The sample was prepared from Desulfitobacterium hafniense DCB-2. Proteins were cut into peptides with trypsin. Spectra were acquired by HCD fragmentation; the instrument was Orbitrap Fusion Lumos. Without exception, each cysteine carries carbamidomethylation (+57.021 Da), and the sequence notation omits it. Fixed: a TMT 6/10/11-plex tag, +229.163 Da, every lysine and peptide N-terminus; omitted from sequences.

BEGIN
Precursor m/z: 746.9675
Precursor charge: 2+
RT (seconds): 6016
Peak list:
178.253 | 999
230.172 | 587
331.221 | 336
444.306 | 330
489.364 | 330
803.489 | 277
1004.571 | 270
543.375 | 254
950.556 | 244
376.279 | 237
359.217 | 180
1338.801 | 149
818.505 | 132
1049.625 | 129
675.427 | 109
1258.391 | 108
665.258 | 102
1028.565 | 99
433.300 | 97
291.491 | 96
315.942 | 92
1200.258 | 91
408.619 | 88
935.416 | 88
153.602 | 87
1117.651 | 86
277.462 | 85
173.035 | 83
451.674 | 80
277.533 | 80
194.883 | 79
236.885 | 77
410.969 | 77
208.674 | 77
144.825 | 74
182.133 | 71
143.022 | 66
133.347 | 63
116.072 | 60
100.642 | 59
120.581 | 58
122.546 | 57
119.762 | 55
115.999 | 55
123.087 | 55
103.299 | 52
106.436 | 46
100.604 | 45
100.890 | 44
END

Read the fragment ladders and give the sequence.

Taking the precursor at m/z 746.9675 with its charge of 2+, we get a neutral mass of 1491.920 Da.

With water plus a proton (19.018) as the starting point, the y ladder from the C-terminus reads:
y1 376.279: +357.261 = K(+229.16)
y2 489.364: +113.085 = L/I
y 675.427: +186.063 = a mass that would fit W, or A + D, or E + G
y 803.489: +128.062 = a mass that would fit Q, or A + G
y 950.556: +147.067 = F
y 1049.625: +99.069 = V
The whole peptide (MH+) lies 443.30 above the last y ion, matching a mass that would fit L/I + T, after taking off the terminal +229.16

b ladder, read from the N-terminal end, beginning with a proton (1.007):
b1 331.221: +330.214 = T with the terminal +229.16
b2 444.306: +113.085 = L/I
b3 543.375: +99.069 = V
b 818.505: +275.130 = a mass that would fit F + Q
b 1004.571: +186.066 = a mass that would fit W, or A + D, or E + G
b 1117.651: +113.080 = L/I
(MH+ - H2O) less the final b ion: 357.27 = K(+229.16)

That gives TLVF[gap 128.062][gap 186.066]LK; these steps do not settle the rest. L is written for L/I.

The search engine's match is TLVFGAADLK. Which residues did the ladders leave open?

128.062 Da is GA, whose residues add up to 128.059.
186.066 Da is AD, whose residues add up to 186.064.
Whole peptide: calculated 1491.907 Da, measured 1491.920.

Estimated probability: 99%
Fragment assignments:
230.172,tag ion
331.221,b1
444.306,b2
489.364,y2
803.489,y6
1004.571,b8
543.375,b3
950.556,y7
376.279,y1
818.505,b6
1049.625,y8
675.427,y4
1117.651,b9